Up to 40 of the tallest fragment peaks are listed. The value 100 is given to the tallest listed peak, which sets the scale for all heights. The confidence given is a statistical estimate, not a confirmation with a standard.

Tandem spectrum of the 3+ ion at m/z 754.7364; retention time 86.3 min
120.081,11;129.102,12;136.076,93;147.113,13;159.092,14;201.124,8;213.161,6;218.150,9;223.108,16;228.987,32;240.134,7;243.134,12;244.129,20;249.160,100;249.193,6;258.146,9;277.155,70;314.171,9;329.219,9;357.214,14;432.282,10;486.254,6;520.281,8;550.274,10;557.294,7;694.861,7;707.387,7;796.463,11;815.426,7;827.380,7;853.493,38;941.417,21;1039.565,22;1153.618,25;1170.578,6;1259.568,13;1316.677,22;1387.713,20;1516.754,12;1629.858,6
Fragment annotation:
y1 +K: 147.113
y2 +A: 218.150
y4 +TL: 432.282
y8: 796.463
y9 +G: 853.493
y10 +W: 1039.565
y10^2+: 520.281
y11 +N: 1153.618
y12 +Y: 1316.677
y13 +A: 1387.713
y14 +E: 1516.754
y15 +L: 1629.858
y15^2+: 815.426
b2 +IY: 277.155
y1-18: 129.102
y2-17: 201.124
a2: 249.160
internal VL: 213.161
internal ISG-18: 240.134
internal LE: 243.134
internal SGV: 244.129
internal ISG: 258.146
internal LEA: 314.171
internal ISGV: 357.214
Imm-Y: 136.076
Imm-W: 159.092
Peptide call: IYISGVLEAYNWGGGHLTLAK
Reliability: 0.99
Alternatives: -
Modified residues: none; Calculated monoisotopic mass: 2261.1845 Da; Precursor mass error: +1.3 ppm; Matched intensity: 78%; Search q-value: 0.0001; Precursor neutral mass: 2261.187 Da

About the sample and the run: Sample details: organism: Metallosphaera javensis; material: whole cells; treatment: none (host monoculture). Enzyme used for proteolysis: trypsin. Instrument used: Orbitrap Exploris 480. Fragmentation used: HCD.